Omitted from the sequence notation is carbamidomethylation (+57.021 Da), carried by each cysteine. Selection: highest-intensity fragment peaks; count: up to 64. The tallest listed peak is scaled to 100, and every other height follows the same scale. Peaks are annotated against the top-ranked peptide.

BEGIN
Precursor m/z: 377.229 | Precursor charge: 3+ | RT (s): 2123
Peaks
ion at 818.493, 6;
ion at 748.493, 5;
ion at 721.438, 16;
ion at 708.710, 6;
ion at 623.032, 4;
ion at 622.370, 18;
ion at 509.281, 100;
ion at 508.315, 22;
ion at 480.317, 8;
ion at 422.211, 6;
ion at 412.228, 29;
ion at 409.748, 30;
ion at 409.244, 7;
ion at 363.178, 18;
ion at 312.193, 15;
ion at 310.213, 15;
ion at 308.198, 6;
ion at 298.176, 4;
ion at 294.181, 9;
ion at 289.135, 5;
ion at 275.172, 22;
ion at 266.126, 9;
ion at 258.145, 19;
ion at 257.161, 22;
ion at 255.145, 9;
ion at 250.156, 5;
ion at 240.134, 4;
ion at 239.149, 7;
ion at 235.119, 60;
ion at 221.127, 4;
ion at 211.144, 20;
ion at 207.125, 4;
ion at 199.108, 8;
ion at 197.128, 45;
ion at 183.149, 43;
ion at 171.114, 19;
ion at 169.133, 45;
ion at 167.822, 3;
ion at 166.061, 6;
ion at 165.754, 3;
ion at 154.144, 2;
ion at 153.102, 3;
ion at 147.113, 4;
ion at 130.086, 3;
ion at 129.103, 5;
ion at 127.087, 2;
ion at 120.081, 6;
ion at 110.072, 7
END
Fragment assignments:
* 147.113 = y1
* 275.172 = y2
* 412.228 = y3
* 509.281 = y4
* 255.145 = y4++
* 622.370 = y5
* 721.438 = y6
* 818.493 = y7
* 409.748 = y7++
* 199.108 = b2
* 312.193 = b3
* 409.244 = b4
* 508.315 = b5
* 129.103 = y1-H2O
* 130.086 = y1-NH3
* 257.161 = y2-H2O
* 258.145 = y2-NH3
* 294.181 = b3-H2O
* 171.114 = a2
* 480.317 = a5
* 169.133 = int PV-CO
* 183.149 = int PL-CO
* 197.128 = int PV
* 207.125 = int PH-CO
* 211.144 = int PL
* 235.119 = int PH
* 266.126 = int HQ
* 308.198 = int PLP
* 310.213 = int LPV
* 363.178 = int PHQ
* 110.072 = H immonium
Call: TPLPVIPHQK
Assignment confidence: 99%
Modifications: none
Chemical formula: C53H88N14O13
Bond coverage: 8 of 9
Protein's organism: Homo sapiens
Order taken from the database: T1-P2

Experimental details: The biological source of the sample is Homo sapiens. Fragmentation was carried out by HCD.